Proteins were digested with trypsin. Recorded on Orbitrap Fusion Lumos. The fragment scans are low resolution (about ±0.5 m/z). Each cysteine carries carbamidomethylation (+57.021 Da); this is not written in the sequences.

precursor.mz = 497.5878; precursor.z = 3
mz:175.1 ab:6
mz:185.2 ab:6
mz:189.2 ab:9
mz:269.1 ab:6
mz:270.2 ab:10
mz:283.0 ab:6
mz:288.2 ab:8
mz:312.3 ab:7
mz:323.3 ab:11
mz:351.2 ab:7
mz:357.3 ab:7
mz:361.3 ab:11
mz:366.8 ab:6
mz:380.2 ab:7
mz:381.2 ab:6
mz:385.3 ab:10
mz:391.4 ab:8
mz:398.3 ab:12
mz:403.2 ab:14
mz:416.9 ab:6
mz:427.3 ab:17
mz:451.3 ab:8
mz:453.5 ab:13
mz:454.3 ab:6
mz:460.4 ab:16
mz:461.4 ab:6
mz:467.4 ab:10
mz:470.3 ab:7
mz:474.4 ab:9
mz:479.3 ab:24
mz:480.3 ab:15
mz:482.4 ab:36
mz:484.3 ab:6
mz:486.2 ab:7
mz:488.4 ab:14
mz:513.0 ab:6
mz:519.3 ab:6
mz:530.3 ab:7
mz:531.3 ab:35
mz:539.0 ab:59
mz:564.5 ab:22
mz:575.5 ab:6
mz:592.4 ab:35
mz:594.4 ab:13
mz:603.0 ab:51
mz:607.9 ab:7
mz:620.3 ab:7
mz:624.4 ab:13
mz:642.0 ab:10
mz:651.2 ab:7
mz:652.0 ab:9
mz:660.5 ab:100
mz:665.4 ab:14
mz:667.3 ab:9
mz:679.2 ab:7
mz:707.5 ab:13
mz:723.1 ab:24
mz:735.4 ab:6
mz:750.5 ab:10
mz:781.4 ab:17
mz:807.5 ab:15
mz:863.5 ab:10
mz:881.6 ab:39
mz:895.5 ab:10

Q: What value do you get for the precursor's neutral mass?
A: Computed: 1489.742 Da. Method: (m/z − 1.00728) × 3.

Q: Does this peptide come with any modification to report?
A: No, none.

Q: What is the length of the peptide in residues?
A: 12 residues long.

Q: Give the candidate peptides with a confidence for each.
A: GNDQLRFEAVWR (firm)

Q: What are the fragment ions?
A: y1 175.1, b3-H2O 269.1, b3-NH3 270.2, y2 361.3, b4-NH3 398.3, y3 460.4, y3 13C 461.4, y7^2+ 482.4, y4 531.3, y8^2+ 539.0, y9^2+ 603.0, y10^2+ or y5 660.5, y6 807.5

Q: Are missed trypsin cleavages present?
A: missed=1; after R6.